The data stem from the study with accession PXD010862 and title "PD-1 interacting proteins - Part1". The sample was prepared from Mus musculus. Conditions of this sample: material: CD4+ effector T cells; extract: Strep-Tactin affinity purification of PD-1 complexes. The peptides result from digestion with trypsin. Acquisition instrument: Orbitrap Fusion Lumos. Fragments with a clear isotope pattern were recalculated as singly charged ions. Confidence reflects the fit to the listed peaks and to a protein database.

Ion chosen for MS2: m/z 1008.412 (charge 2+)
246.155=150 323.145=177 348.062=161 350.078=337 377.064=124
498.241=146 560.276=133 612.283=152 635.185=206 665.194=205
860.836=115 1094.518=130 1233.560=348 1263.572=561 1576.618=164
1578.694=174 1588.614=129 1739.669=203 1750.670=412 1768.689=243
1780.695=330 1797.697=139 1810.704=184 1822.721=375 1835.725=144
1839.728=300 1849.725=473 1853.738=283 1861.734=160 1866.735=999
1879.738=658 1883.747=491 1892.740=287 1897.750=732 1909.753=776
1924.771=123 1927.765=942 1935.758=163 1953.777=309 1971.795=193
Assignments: -
Match: unidentified
Precursor neutral mass: 2014.809 Da